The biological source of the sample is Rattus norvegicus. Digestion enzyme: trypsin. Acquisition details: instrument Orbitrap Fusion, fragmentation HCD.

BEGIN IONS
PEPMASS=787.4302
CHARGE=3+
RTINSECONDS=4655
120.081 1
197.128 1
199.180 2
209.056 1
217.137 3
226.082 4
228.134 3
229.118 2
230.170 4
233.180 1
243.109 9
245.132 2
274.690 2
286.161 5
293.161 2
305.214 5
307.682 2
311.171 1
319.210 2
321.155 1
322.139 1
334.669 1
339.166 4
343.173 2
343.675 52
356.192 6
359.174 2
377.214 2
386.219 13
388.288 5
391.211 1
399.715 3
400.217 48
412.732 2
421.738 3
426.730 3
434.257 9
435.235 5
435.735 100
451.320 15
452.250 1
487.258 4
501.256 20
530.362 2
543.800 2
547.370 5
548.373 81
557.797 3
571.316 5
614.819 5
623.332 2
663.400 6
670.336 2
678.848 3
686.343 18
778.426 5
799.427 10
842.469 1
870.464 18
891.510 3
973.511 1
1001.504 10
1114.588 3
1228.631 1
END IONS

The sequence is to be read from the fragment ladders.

The neutral mass of the precursor (m/z 787.4302, 3+) is 2359.269 Da.

Here is the y series, read from the C-terminus and starting from water plus a proton (19.018):
y1 451.320: +432.302 = K(+304.21)
y2 548.373: +97.053 = P
y3 663.400: +115.027 = D
y4 778.426: +115.026 = D
y5 891.510: +113.084 = L/I
Between the last y ion and the whole peptide (MH+): 1468.77 = a gap that this step does not resolve

b series, N-terminal residue first, counted from a proton (1.007):
b1 434.257: +433.250 = E with the terminal +304.21
b2 571.316: +137.059 = H
b3 686.343: +115.027 = D
b4 799.427: +113.084 = L/I
b5 870.464: +71.037 = A
b6 1001.504: +131.040 = M
b7 1114.588: +113.084 = L/I
b8 1228.631: +114.043 = N

Given the precursor mass, the b ion at 1228.631 and the y ion at 891.510 break bonds that are 241.14 apart: possibly L/I + Q (order not shown)

Together the steps give (+304.21)-EHDLAMLN<241.14>LDDPK(+304.21), with each open stretch written as its mass. Mass does not tell L from I, so L stands for either.

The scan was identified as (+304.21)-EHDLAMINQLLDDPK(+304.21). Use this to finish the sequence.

- QL: calculated 241.143, observed 241.14
The whole peptide comes to 2359.270 Da, against 2359.269 measured.

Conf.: confident, 99%
Fragment matches: internal MI-CO at 217.137, internal IN at 228.134, internal DL at 229.118, internal NQ at 243.109, internal MI at 245.132, y2++ at 274.690, b2++ at 286.161, whole tag at 305.214, b3-H2O++ at 334.669, b3++ at 343.675, internal INQ at 356.192, internal MIN at 359.174, b4-H2O++ at 391.211, b4++ at 400.217, b5-H2O++ at 426.730, b1 at 434.257, b5++ at 435.735, y1 at 451.320, b6++ at 501.256, y2-H2O at 530.362, y2 at 548.373, b7++ at 557.797, b2 at 571.316, b8++ at 614.819, y3 at 663.400, b9-NH3++ at 670.336, b9++ at 678.848, b3 at 686.343, y4 at 778.426, b4 at 799.427, a5 at 842.469, b5 at 870.464, y5 at 891.510, a6 at 973.511, b6 at 1001.504, b7 at 1114.588, b8 at 1228.631